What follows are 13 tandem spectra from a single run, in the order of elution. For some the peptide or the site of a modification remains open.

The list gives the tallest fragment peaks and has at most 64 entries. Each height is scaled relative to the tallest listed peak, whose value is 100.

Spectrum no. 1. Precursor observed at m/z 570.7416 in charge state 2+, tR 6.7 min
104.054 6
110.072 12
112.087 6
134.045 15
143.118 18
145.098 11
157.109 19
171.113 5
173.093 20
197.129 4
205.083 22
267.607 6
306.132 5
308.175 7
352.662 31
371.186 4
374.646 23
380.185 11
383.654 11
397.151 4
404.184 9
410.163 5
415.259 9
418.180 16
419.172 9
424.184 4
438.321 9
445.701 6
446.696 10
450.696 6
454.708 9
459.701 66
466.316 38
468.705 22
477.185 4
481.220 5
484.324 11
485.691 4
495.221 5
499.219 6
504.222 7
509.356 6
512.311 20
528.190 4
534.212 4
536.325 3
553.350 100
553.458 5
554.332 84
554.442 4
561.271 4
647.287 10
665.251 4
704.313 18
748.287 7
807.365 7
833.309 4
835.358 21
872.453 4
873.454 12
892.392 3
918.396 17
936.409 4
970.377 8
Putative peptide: AVHSHDGMTAD 0.99
Chemical formula: C45H69N15O18S | Explained intensity: 40% | Protein: GMP synthase [glutamine-hydrolyzing] (guaA, A0A1M6IVY8) | Residues: 463-473 | Measured neutral mass: 1139.469 Da | Peptide ends: one end was not made by the enzyme
Peak labels:
104.05: imm. M
110.07: imm. H
134.05: y_1
143.12: a_2
171.11: b_2
205.08: y_2
306.13: y_3
308.18: b_3
352.66: b_7^2+
397.15: internal-SHDG
418.18: b_8^2+
459.70: b_9-H2O^2+
468.71: b_9^2+
477.19: internal-HSHD
485.69: y_9^2+
495.22: b_10-H2O^2+
504.22: b_10^2+
647.29: b_6
704.31: b_7
807.37: a_8
833.31: y_8
835.36: b_8
918.40: b_9-H2O
936.41: b_9
970.38: y_9

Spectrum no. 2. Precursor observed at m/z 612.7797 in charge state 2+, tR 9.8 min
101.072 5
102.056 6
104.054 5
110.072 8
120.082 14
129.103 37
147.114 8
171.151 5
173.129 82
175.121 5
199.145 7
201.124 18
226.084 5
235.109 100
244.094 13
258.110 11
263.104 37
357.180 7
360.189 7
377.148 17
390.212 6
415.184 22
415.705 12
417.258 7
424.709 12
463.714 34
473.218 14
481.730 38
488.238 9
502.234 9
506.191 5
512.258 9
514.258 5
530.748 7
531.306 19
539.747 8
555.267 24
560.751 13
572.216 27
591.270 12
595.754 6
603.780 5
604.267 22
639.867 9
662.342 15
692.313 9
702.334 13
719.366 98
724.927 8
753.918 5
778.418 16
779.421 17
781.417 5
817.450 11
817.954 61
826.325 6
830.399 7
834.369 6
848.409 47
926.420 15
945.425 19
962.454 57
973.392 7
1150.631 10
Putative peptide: DFNEGMNNRK 0.99
Chemical formula: C49H77N17O18S | Explained intensity: 57% | Protein: 4Fe-4S dicluster domain-containing protein (GFC01_12465, A0A6N7ISM0) | Residues: 261-270 | Measured neutral mass: 1223.545 Da | Peptide ends: one end was not made by the enzyme
Peak labels:
102.06: imm. E
104.05: imm. M
120.08: imm. F
129.10: y_1-H2O
147.11: y_1
226.08: internal-NE-H2O
235.11: a_2
244.09: internal-NE
263.10: b_2
360.19: y_6^2+
377.15: b_3
415.71: y_7-H2O^2+
417.26: y_3
424.71: y_7^2+
473.22: y_8-NH3^2+
481.73: y_8^2+
506.19: b_4
531.31: y_4
555.27: y_9^2+
604.27: parent-NH3^2+
662.34: y_5
702.33: y_6-NH3
719.37: y_6
830.40: y_7-H2O
848.41: y_7
945.43: y_8-NH3
962.45: y_8

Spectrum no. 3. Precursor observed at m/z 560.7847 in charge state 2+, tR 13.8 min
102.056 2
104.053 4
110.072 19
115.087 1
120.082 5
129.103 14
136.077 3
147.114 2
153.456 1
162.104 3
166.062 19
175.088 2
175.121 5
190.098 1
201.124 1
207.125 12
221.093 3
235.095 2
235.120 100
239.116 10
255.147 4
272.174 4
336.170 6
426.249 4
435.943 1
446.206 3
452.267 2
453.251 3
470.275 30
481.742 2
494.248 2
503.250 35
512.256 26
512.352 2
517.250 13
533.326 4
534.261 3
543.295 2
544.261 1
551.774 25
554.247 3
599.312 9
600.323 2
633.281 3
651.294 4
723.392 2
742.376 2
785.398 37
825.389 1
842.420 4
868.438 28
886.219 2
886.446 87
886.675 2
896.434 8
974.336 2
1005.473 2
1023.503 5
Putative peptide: PHTWEPTPR 0.99
Chemical formula: C51H73N15O14 | Explained intensity: 78% | Protein: Zinc transport system substrate-binding protein (SAMN02745219_02043, A0A1M6HM04) | Residues: 68-76 | Measured neutral mass: 1119.555 Da | Peptide ends: one end was not made by the enzyme
Peak labels:
102.06: imm. E
110.07: imm. H
175.12: y_1
207.13: a_2
235.12: b_2
239.12: internal-HT
255.15: y_2-NH3
272.17: y_2
336.17: b_3
452.27: y_4-H2O
453.25: y_4-NH3
470.28: y_4
503.25: y_8-H2O^2+
512.26: y_8^2+
551.77: parent-H2O^2+
599.31: y_5
633.28: b_5-H2O
651.29: b_5
785.40: y_6
868.44: y_7-H2O
886.45: y_7
1023.50: y_8

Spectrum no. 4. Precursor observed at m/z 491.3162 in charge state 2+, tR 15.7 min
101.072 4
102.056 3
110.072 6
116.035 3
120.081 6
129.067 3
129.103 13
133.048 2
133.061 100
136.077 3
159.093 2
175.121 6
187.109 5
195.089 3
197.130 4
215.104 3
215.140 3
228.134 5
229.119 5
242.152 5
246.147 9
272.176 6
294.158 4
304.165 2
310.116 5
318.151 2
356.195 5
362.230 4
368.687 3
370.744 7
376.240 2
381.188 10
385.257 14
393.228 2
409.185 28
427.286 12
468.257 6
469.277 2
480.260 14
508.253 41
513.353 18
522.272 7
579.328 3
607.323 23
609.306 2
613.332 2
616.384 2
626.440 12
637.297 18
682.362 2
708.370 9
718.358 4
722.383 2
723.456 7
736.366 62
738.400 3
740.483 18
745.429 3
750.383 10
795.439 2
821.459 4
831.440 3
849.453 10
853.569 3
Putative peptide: GALNIKPIR 0.99
Chemical formula: C44H80N14O11 | Explained intensity: 20% | Protein: sulfate adenylyltransferase (SAMN02745219_03055, A0A1M6L4S9) | Residues: 323-331 | Measured neutral mass: 980.618 Da | Peptide ends: one end was not made by the enzyme
Peak labels:
101.07: a_2
129.07: b_2
175.12: y_1
242.15: b_3
356.20: b_4
362.23: y_6-NH3^2+
370.74: y_6^2+
385.26: y_3
427.29: y_7^2+
469.28: b_5
513.35: y_4
626.44: y_5
723.46: y_6-NH3
740.48: y_6
853.57: y_7

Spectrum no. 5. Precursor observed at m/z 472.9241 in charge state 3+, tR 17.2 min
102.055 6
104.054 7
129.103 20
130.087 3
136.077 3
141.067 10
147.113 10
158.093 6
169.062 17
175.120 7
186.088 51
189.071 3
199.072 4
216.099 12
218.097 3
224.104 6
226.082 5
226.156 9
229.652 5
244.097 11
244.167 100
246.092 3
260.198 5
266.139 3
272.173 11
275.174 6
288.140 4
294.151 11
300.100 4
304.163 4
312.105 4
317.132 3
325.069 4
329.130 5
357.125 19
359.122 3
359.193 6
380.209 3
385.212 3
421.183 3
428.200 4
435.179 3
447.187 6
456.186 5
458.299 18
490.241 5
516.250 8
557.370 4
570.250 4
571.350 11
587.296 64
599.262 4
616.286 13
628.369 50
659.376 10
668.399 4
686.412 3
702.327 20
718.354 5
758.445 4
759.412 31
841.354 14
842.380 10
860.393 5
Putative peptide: EYRQGPEVPTLK 0.90
Chemical formula: C63H101N17O20 | Explained intensity: 15% | Protein: Putative adenylylsulfate reductase-associated electron transfer protein QmoB (SAMN02745219_03060, A0A1M6L585) | Residues: 443-454 | Measured neutral mass: 1415.750 Da | Peptide ends: one end was not made by the enzyme
Peak labels:
102.06: a_1
129.10: y_1-H2O
130.09: y_1-NH3
136.08: imm. Y
147.11: y_1
229.65: y_4^2+
260.20: y_2
458.30: y_4
557.37: y_5
616.29: b_5-H2O
668.40: y_6-H2O
686.41: y_6
842.38: b_7-H2O
860.39: b_7

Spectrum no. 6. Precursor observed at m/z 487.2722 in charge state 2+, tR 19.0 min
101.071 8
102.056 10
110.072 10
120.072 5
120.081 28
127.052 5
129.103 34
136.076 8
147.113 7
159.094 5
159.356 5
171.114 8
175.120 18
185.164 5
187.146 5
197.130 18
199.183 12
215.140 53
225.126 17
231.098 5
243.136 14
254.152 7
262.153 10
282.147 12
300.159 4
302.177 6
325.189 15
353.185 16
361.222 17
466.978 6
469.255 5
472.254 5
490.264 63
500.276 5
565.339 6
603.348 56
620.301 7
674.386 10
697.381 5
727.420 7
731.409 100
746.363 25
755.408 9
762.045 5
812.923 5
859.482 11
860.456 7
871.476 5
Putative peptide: ELGAIEVSR 0.99
Chemical formula: C41H72N12O15 | Explained intensity: 59% | Measured neutral mass: 972.530 Da | Peptide ends: one end was not made by the enzyme
Peak labels:
102.06: a_1
171.11: internal-LG
175.12: y_1
215.14: a_2
225.13: b_2-H2O
243.14: b_2
262.15: y_2
282.15: b_3-H2O
300.16: b_3
302.18: y_5^2+
353.19: b_4-H2O
361.22: y_3
472.25: y_4-H2O
490.26: y_4
603.35: y_5
674.39: y_6
731.41: y_7

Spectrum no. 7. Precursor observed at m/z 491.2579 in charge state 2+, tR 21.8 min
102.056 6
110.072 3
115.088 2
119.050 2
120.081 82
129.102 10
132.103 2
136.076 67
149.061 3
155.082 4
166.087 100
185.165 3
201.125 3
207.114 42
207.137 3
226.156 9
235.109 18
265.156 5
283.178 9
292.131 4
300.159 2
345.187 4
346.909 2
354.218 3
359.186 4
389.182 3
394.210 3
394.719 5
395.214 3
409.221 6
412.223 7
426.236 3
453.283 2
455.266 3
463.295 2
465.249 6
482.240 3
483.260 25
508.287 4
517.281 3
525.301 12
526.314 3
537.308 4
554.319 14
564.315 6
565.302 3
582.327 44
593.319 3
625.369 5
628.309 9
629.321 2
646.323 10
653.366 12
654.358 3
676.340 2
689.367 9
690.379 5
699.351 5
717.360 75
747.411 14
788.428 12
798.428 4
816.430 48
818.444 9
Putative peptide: YAGPKEAVF 0.99
Chemical formula: C47H68N10O13 | Explained intensity: 71% | Measured neutral mass: 980.501 Da | Peptide ends: one end was not made by the enzyme
Peak labels:
102.06: imm. E
120.08: imm. F
136.08: imm. Y
155.08: internal-GP
166.09: y_1
207.11: a_2
226.16: internal-PK
235.11: b_2
265.16: y_2
283.18: internal-GPK
292.13: b_3
300.16: internal-EAV
354.22: internal-AGPK
359.19: b_7^2+
389.18: b_4
412.22: internal-GPKE
426.24: internal-PKEA
517.28: b_5
628.31: b_6-H2O
646.32: b_6
689.37: a_7
690.38: y_6
699.35: b_7-H2O
717.36: b_7
747.41: y_7
816.43: b_8
818.44: y_8

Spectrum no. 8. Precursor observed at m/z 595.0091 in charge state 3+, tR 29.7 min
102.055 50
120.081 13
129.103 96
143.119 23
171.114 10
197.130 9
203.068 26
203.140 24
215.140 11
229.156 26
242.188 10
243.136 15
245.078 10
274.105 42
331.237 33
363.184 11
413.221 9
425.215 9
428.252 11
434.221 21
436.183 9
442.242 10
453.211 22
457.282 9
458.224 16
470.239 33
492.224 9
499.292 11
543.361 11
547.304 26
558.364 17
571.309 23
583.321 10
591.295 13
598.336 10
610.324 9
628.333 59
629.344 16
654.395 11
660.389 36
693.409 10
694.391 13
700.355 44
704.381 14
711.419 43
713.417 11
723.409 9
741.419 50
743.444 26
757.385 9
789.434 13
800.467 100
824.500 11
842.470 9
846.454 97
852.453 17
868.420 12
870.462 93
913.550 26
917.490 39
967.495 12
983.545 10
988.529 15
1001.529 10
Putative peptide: no reliable match
Measured neutral mass: 1782.005 Da

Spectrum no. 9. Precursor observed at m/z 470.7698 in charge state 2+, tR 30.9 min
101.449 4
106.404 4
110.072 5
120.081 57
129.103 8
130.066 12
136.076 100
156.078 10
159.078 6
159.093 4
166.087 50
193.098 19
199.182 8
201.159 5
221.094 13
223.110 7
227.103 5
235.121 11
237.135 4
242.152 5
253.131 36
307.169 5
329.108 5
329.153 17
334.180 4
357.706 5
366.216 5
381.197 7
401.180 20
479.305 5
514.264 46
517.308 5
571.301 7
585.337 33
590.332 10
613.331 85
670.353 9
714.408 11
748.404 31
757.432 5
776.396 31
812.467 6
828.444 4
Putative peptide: GYIQLLPH 0.80 or GYLQLLPH 0.10
The I/L forms fit the peaks equally well.
Measured neutral mass: 939.525 Da
Peak labels (first sequence):
110.07: imm. H
136.08: imm. Y
156.08: y_1
193.10: a_2
221.09: b_2
235.12: y_2-H2O
253.13: y_2
334.18: b_3
366.22: y_3
479.31: y_4
590.33: y_5-NH3

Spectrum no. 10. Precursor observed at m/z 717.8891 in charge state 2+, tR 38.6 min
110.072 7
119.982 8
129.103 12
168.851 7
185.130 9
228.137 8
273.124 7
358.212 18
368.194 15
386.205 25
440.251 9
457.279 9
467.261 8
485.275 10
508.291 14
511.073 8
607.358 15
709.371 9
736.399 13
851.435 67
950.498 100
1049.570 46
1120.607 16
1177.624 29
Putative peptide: SGLGAVVDEVVAYR 0.99
Chemical formula: C63H103N17O21 | Explained intensity: 85% | Protein: uroporphyrinogen-III C-methyltransferase (SAMN02745219_03068, A0A1M6L736) | Residues: 401-414 | Measured neutral mass: 1433.764 Da | Peptide ends: one end was not made by the enzyme
Peak labels:
228.14: internal-GLG
358.21: a_5
368.19: b_5-H2O
386.21: b_5
457.28: a_6
467.26: b_6-H2O
485.28: b_6
508.29: y_4
607.36: y_5
709.37: parent-NH3^2+
736.40: y_6
851.44: y_7
950.50: y_8
1049.57: y_9
1120.61: y_10
1177.62: y_11

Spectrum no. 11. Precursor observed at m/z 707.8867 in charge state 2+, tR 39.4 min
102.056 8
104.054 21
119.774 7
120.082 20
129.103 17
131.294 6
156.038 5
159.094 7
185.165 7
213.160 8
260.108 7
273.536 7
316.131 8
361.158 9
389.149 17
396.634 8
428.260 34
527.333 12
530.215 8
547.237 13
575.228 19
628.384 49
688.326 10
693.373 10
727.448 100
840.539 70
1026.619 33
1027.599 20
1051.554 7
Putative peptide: AGMEWIVTVPGVR 0.99
Chemical formula: C64H103N17O17S | Explained intensity: 79% | Protein: Bacillopeptidase F (SAMN02745219_03208, A0A1M6LPT4) | Residues: 357-369 | Measured neutral mass: 1413.759 Da | Peptide ends: one end was not made by the enzyme
Peak labels:
102.06: imm. E
104.05: imm. M
159.09: imm. W
185.17: internal-IV-CO
213.16: internal-IV
260.11: b_3
316.13: internal-EW
361.16: a_4
389.15: b_4
428.26: y_4
527.33: y_5
547.24: a_5
575.23: b_5
628.38: y_6
688.33: b_6
727.45: y_7
840.54: y_8
1026.62: y_9

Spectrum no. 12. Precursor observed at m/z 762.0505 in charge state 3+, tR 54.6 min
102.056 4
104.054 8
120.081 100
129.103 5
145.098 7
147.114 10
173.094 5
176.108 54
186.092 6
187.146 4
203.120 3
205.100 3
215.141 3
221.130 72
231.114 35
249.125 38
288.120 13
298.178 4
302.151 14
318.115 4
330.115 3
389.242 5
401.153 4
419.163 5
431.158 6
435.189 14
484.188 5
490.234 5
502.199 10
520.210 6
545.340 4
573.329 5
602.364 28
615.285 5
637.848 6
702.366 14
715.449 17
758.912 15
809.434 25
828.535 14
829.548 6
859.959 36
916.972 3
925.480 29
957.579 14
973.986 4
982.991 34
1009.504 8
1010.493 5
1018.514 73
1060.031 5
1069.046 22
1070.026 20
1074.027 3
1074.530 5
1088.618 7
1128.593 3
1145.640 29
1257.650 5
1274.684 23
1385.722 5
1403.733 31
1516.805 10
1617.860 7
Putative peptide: FTADMTTIEEGMELLGRLEK 0.99
Chemical formula: C98H162N24O34S2 | Explained intensity: 84% | Protein: NAD(P)-dependent iron-only hydrogenase catalytic subunit (SAMN02745219_02958, A0A1M6KRP4) | Residues: 274-293 | Measured neutral mass: 2283.130 Da | Peptide ends: one end was not made by the enzyme
Peak labels:
102.06: imm. E
104.05: imm. M
120.08: imm. F
129.10: y_1-H2O
145.10: internal-TA-CO
147.11: y_1
173.09: internal-TA
187.15: internal-TI-CO
215.14: internal-TI
221.13: a_2
231.11: b_2-H2O
249.13: b_2
288.12: internal-TAD
302.15: b_3-H2O
318.12: internal-ADM
389.24: y_3
419.16: internal-TADM
435.19: b_4
545.34: y_4
573.33: y_10^2+
602.36: y_5
637.85: y_11^2+
702.37: y_12^2+
715.45: y_6
758.91: y_13^2+
809.43: y_14^2+
828.54: y_7
859.96: y_15^2+
916.97: y_16-NH3^2+
925.48: y_16^2+
957.58: y_8
973.99: y_17-H2O^2+
982.99: y_17^2+
1009.50: y_18-H2O^2+
1018.51: y_18^2+
1060.03: y_19-H2O^2+
1069.05: y_19^2+
1088.62: y_9
1145.64: y_10
1257.65: y_11-NH3
1274.68: y_11
1385.72: y_12-H2O
1403.73: y_12
1516.81: y_13
1617.86: y_14

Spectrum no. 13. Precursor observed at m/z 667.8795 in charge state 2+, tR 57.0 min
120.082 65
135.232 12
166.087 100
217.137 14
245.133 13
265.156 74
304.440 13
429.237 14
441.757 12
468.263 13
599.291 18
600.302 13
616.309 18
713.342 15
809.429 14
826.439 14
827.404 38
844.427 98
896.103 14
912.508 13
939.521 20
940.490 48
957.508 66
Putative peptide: LMGNSLLDIIVF 0.99
Chemical formula: C62H103N13O17S | Explained intensity: 79% | Measured neutral mass: 1333.744 Da | Peptide ends: one end was not made by the enzyme
Peak labels:
120.08: imm. F
166.09: y_1
217.14: a_2
245.13: b_2
265.16: y_2
429.24: internal-SLLD
599.29: b_6-NH3
616.31: b_6
827.40: b_8-NH3
844.43: b_8
940.49: b_9-NH3
957.51: b_9

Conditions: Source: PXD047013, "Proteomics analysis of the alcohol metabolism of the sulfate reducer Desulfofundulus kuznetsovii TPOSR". The sample originates from Desulfofundulus sp. TPOSR. Recorded for this sample: strain: TPOSR (DSM 110707); genome: GCF_011393055.1; material: cells; time: mid-exponential phase. The proteins had been digested by trypsin. Instrument: Orbitrap Exploris 480, HCD.